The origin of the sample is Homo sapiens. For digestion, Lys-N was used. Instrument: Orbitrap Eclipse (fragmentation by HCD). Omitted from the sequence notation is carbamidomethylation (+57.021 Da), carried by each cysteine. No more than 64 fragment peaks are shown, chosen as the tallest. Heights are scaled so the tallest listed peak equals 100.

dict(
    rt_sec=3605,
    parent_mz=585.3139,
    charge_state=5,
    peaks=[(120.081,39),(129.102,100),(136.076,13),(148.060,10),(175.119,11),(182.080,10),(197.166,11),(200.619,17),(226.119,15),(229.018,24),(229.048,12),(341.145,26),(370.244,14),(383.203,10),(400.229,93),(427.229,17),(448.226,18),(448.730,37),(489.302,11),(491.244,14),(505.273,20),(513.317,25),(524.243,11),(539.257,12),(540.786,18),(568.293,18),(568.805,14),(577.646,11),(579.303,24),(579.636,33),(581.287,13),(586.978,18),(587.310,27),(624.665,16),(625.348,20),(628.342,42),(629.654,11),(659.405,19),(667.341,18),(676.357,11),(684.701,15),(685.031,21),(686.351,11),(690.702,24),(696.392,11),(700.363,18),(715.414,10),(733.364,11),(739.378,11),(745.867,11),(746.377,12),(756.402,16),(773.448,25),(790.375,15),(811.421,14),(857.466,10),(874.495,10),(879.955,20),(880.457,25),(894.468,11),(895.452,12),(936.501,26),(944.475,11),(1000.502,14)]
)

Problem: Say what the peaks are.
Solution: y1 at 175.119 | y3 at 400.229 | y3 2+ at 200.619 | y4 at 513.317 | y5 at 628.342 | y6 at 756.402 | y7 2+ at 427.229 | b3 at 370.244 | b9 at 894.468 | b11 2+ at 568.805 | b12 2+ at 625.348 | b16 2+ at 811.421 | b17 2+ at 879.955 | b17 3+ at 586.978 | b18 2+ at 936.501 | b18 3+ at 624.665 | b20 3+ at 690.702 | y3-NH3 at 383.203 | y6-NH3 at 739.378 | b2-H2O 2+ at 120.081 | int(AGP) at 226.119 | int(PQD) at 341.145 | b17 3+ iso1 at 587.310 | b17 2+ iso1 at 880.457

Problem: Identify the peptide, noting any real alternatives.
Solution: KQLPSAGPDKNLVTGDHIPTPQDLPQR
P(correct): 99%
Lower-ranked matches: none in contention
Probable co-eluting peptide: KDREGFFTNGLTLGAK (3+), giving y5 at 489.302 | y7 at 659.405 | b6 at 733.364 | y8 at 773.448 | y9 at 874.495